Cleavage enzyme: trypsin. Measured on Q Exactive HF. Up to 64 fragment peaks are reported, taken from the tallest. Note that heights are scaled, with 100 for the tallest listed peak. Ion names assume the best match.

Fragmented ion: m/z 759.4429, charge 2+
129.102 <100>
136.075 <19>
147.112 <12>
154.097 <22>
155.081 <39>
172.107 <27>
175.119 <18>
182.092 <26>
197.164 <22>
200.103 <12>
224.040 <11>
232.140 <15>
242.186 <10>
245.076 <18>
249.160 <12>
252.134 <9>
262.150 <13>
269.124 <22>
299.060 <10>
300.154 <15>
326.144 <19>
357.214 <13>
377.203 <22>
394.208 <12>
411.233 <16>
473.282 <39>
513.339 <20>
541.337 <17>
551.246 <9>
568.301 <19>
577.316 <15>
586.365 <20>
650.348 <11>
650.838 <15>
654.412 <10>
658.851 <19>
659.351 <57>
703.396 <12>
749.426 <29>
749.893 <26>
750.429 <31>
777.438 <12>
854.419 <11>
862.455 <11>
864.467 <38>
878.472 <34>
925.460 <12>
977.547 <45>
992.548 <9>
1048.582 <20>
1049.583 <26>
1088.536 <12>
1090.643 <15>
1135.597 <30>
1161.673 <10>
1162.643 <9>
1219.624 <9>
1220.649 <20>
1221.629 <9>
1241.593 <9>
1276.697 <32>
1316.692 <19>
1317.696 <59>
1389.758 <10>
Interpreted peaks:
m/z 147.112: y(1) +K
m/z 377.203: y(3) +TE
m/z 577.316: y(5) +SI
m/z 777.438: y(7) +SL
m/z 864.467: y(8) +S
m/z 977.547: y(9) +I
m/z 1090.643: y(10) +I
m/z 1161.673: y(11) +A
m/z 1276.697: y(12) +D
m/z 1389.758: y(13) +I
m/z 242.186: b(2) +KI
m/z 357.214: b(3) +D
m/z 541.337: b(5) +AI
m/z 654.412: b(6) +I
m/z 129.102: y(1)-18
m/z 513.339: a(5)
m/z 750.429: parent-18^2
m/z 300.154: internal-IDA
Candidate sequences:
* KIDAIISSLSITEK - high
Elemental formula: C67H120N16O23
Theoretical neutral mass: 1516.8712 Da
Intensity explained: 32%
Cleavages seen: 10 of 13
Measured neutral mass: 1516.871 Da
Residues the ladder does not order: S8-L9, S10-I11, T12-E13